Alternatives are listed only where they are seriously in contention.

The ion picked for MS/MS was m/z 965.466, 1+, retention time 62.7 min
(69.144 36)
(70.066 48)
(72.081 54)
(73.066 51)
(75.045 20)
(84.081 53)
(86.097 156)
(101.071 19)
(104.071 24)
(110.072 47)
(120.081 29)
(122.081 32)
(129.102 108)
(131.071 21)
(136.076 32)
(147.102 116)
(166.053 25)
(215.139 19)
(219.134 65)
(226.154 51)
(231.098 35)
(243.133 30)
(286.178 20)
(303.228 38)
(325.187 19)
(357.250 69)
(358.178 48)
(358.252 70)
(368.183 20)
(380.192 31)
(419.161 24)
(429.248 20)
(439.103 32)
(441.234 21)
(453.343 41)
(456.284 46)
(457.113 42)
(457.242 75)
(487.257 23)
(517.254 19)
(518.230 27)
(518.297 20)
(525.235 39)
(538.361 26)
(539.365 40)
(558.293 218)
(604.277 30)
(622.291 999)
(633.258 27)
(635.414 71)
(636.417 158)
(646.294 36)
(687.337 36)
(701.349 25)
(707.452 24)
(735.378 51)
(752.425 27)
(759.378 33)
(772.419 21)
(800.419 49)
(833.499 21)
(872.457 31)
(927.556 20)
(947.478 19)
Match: TEIPPYVM(+15.99) (0.99)
Modified residues: oxidation on M8; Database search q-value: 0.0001; Observed mass: 964.459 Da
Fragment assignments: 166.05 y1, 525.24 y4, 622.29 y5, 735.38 y6, 231.10 b2, 441.23 b4, 701.35 b6, 800.42 b7, 558.29 y5-CH4SO, 772.42 a7, 215.14 internal EI-CO, 243.13 internal EI, 358.18 internal PPY, 457.24 internal PPYV, 70.07 imm. P, 72.08 imm. V, 86.10 imm. L/I, 136.08 imm. Y

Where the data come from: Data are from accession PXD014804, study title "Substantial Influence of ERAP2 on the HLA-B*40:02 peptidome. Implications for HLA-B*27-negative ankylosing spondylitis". The biological source of the sample is Homo sapiens. Conditions of this sample: strain: HMy2.C1R transfected with HLA-B*40:02; material: B lymphoblastoid cells; extract: HLA class I-bound peptides (W6/32 immunoaffinity, acid elution). Enzyme: none (no digestion step). Instrument used: Q Exactive. Fragmentation used: HCD.